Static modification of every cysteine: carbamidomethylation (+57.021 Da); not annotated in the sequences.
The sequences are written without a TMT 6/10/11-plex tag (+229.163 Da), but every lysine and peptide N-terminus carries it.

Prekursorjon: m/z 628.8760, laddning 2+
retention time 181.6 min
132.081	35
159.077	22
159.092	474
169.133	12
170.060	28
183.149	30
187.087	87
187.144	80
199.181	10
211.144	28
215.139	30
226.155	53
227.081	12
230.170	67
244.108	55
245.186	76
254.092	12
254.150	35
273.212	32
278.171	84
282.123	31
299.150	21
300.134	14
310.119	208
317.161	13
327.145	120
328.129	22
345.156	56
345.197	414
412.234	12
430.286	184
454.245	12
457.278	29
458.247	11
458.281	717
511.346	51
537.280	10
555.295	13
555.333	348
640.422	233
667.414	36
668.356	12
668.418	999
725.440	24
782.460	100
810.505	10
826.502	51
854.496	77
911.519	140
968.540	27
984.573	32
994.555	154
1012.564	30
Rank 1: DIPIWGTLI
Posterior probability: 0.99
Mods: only the fixed ones
Molecular formula: C58[13C]4H98N11[15N]O15
Precursor mass error: -0.4 ppm
Explained intensity: 81%
Backbone bonds with an ion: 7 of 8
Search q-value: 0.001
Organism: Homo sapiens
Measured neutral mass: 1255.737 Da
Cleavage: one end was not made by the enzyme
Residues the ladder does not order: none
Peak annotations:
668.418: b(4)
458.281: b(2)
159.092: immonium W
345.197: b(1)
555.333: b(3)
640.422: a(4)
430.286: a(2)
994.555: b(7)-H2O
911.519: b(6)
327.145: int. WGT-H2O
187.144: int. TL-CO
854.496: b(5)
245.186: y(2)
230.170: whole tag
345.156: int. WGT
244.108: int. WG
826.502: a(5)
984.573: a(7)
215.139: int. TL
183.149: int. IP-CO
1012.564: b(7)
211.144: int. IP
159.077: int. GT
555.295: int. PIWGT
454.245: int. PIWG

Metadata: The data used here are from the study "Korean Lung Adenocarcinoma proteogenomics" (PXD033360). The biological source of the sample is Homo sapiens. Sample conditions: material: lung tissue; clinical group: never-smoker lung adenocarcinoma without EGFR or ALK alteration; extract: tryptic peptides, high-pH reversed-phase fraction, global proteome; fraction: 12. Enzymatic digestion was performed using trypsin. The instrument was Q Exactive, and the fragmentation method was HCD.